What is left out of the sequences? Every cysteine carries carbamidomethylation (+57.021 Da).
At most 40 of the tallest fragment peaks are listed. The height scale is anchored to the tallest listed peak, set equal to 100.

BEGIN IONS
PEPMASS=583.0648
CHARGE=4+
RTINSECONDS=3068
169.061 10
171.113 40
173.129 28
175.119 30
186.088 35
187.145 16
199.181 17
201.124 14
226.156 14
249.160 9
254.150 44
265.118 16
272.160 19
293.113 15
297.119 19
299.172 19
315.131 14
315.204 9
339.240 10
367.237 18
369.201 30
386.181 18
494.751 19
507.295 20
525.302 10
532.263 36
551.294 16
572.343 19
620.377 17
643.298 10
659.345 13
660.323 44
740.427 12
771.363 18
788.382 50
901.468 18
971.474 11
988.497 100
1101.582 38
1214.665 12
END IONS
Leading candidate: GLTPGVIYEGQLISIQQYGHR - firm, 99%
Molecular formula: C105H165N29O31
Matched intensity: 85%
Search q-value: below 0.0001
From protein: Fibronectin (Fn1, P11276)
Protein's organism: Mus musculus
Explained peaks: 175.119 = y1; 369.201 = y3; 532.263 = y4; 660.323 = y5; 788.382 = y6; 901.468 = y7; 988.497 = y8; 494.751 = y8++; 1101.582 = y9; 551.294 = y9++; 1214.665 = y10; 171.113 = b2; 272.160 = b3; 525.302 = b6; 643.298 = y5-NH3; 386.181 = y6-NH3++; 971.474 = y8-NH3; 254.150 = b3-H2O; 507.295 = b6-H2O; 620.377 = b7-H2O; 173.129 = IS-CO internal; 186.088 = GQ internal; 201.124 = IS internal; 265.118 = YE-CO internal; 293.113 = YE internal; 297.119 = EGQ-H2O internal; 299.172 = GQL internal; 315.131 = EGQ internal; 367.237 = PGVI internal; 659.345 = PGVIYE internal

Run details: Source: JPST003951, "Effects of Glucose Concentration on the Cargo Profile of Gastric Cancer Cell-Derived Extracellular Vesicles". The sample analysed here came from Mus musculus. The study asks how glucose availability shapes the cargo of extracellular vesicles released by gastric cancer cells. GAN-KP mouse gastric cancer cells were cultured in normal glucose, high glucose or long-term high glucose (a model of chronic diabetes), and EVs from the conditioned media were profiled by proteomics and transcriptomics. Conditions of this sample: strain: GAN-KP gastric cancer cells; material: extracellular vesicles from conditioned medium. Protease used: trypsin. Instrument used: Q Exactive.